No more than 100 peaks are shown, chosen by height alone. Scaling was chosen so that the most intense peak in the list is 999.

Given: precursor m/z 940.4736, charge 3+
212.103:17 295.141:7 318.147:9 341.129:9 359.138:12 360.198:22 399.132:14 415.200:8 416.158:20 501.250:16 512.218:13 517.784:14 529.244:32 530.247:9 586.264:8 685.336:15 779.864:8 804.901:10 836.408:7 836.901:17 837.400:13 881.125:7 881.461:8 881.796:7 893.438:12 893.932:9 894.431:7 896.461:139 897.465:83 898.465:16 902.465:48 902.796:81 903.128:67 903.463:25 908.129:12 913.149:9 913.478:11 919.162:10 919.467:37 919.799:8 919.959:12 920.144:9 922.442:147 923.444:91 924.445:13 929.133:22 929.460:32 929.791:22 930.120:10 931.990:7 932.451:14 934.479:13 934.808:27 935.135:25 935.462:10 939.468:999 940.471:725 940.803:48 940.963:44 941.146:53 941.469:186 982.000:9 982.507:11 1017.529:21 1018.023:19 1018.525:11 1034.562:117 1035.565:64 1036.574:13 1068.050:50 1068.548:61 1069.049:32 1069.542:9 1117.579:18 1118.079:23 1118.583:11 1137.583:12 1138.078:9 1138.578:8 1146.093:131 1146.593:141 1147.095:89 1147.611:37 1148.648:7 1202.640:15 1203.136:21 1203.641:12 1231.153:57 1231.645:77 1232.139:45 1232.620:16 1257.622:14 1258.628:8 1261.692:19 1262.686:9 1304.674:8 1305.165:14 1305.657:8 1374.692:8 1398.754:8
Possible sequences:
#1 NPM[Oxidation]GIGVTATNFTTHNIPQTFTTAIR, almost certain
Chemical formula: C123H195N35O39S; Theoretical neutral mass: 2818.4072 Da; Share of listed intensity explained: 54%; Cleavages seen: 13 of 25; Source protein: PR domain zinc finger protein 2 (PRDM2, Q13029); Organism: Homo sapiens; Precursor neutral mass: 2818.399 Da; Residues the ladder does not order: T10-T14, P18-R26
Annotated peaks: 1034.562 (y9), 517.784 (y9 2+), 1261.692 (y11), 1398.754 (y12), 982.000 (y17 2+), 1017.529 (y18 2+), 1068.050 (y19 2+), 1117.579 (y20 2+), 1146.093 (y21 2+), 1202.640 (y22 2+), 1231.153 (y23 2+), 1304.674 (y24 2+), 902.465 (y25 3+), 212.103 (b2), 359.138 (b3), 416.158 (b4), 529.244 (b5), 586.264 (b6), 685.336 (b7), 779.864 (b15 2+), 836.901 (b16 2+), 893.438 (b17 2+), 1137.583 (y21-NH3 2+), 295.141 (b3-CH4SO), 341.129 (b3-H2O), 399.132 (b4-NH3), 512.218 (b5-NH3), 1257.622 (b24-H2O 2+), 501.250 (a5), 934.479 (precursor-H2O 3+), 934.808 (precursor-NH3 3+), 940.471 (precursor 3+), 318.147 (int(M[Oxidation]GI)), 415.200 (int(PM[Oxidation]GI)), 530.247 (b5 iso1), 837.400 (b16 2+ iso1), 902.796 (y25 3+ iso1), 903.128 (y25 3+ iso2), 903.463 (y25 3+ iso3), 935.135 (precursor-NH3 3+ iso1), 935.462 (precursor-NH3 3+ iso2), 940.803 (precursor 3+ iso1), 982.507 (y17 2+ iso1), 1018.023 (y18 2+ iso1), 1018.525 (y18 2+ iso2), 1035.565 (y9 iso1), 1036.574 (y9 iso2), 1068.548 (y19 2+ iso1), 1069.049 (y19 2+ iso2), 1069.542 (y19 2+ iso3), 1118.079 (y20 2+ iso1), 1118.583 (y20 2+ iso2), 1138.078 (y21-NH3 2+ iso1), 1138.578 (y21-NH3 2+ iso2), 1146.593 (y21 2+ iso1), 1147.095 (y21 2+ iso2), 1203.136 (y22 2+ iso1), 1203.641 (y22 2+ iso2), 1231.645 (y23 2+ iso1), 1232.139 (y23 2+ iso2), 1262.686 (y11 iso1), 1305.165 (y24 2+ iso1), 1305.657 (y24 2+ iso2)

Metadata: The biological material was derived from Homo sapiens. Experimental condition: strain: U2OS; treatment: hydroxyurea; time: 2 h; extract: His10-SUMO-2 conjugate purification (denaturing). enzyme=trypsin. MS/MS fragmentation: HCD.